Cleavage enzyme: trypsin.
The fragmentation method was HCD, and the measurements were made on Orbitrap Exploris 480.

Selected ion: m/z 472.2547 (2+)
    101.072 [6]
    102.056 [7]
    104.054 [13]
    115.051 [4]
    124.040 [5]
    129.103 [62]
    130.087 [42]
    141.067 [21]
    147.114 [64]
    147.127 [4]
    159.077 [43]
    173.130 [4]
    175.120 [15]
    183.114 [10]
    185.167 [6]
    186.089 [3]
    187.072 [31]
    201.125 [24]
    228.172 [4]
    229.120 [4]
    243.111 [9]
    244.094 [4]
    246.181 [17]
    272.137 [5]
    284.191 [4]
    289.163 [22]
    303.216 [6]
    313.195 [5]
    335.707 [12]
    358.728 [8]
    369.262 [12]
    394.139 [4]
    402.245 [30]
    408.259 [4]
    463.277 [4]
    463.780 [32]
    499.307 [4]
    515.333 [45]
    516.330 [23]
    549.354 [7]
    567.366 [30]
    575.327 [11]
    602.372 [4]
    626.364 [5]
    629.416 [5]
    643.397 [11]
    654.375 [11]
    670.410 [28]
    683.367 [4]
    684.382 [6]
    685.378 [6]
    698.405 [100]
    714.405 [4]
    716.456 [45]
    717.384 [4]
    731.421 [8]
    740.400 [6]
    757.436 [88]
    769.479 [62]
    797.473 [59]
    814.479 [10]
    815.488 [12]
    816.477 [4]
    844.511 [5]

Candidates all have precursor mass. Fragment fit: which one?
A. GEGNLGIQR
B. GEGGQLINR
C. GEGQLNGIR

The answer is B. b and y ions with a match: 4 for A, 8 for B and 4 for C.

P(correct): 99%
What each peak is:
| m/z | ion |
|---|---|
| 175.120 | y1 |
| 289.163 | y2 |
| 402.245 | y3 |
| 515.333 | y4 |
| 643.397 | y5 |
| 757.436 | y7 |
| 187.072 | b2 |
| 244.094 | b3 |
| 272.137 | y2-17 |
| 626.364 | y5-17 |
| 159.077 | a2 |
| 243.111 | GGQ internal |
| 101.072 | Imm-Q |
| 102.056 | Imm-E |